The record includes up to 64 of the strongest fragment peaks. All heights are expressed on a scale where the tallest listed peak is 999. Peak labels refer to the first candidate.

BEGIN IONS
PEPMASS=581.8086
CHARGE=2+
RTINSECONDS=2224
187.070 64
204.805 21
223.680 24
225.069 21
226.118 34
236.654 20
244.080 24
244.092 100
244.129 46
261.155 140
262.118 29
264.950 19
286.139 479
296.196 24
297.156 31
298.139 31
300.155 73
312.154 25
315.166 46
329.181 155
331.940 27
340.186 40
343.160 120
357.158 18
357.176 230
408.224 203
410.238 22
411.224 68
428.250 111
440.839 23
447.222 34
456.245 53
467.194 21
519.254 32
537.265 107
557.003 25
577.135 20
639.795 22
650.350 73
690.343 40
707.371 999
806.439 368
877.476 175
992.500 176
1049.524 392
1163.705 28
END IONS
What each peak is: 187.070 [int. DA], 244.092 [int. GDA], 244.129 [y(2)-NH3+], 261.155 [y(2)+], 262.118 [int. FN], 286.139 [b(3)+], 300.155 [int. GLE], 329.181 [a(4)+], 343.160 [int. GDAV], 357.176 [b(4)+], 408.224 [y(3)+], 428.250 [a(5)+], 447.222 [int. GLEF], 456.245 [b(5)+], 519.254 [y(4)-H2O+], 537.265 [y(4)+], 650.350 [y(5)+], 690.343 [y(6)-NH3+], 707.371 [y(6)+], 806.439 [y(7)+], 877.476 [y(8)+], 992.500 [y(9)+], 1049.524 [y(10)+]
Putative peptide: LGDAVGLEFNK, 0.99
Chemical formula: C52H83N13O17; Intensity explained: 87%; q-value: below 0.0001; Taxon: Chaetomium thermophilum; Observed mass: 1161.603 Da; Residues the ladder does not order: N10-K11

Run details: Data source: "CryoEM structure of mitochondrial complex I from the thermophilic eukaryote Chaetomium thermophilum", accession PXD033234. Derived from Thermochaetoides thermophila. Experimental condition: material: purified mitochondrial complex I. The digesting enzyme was trypsin. Precursors were fragmented using HCD; instrument: Orbitrap Fusion Lumos.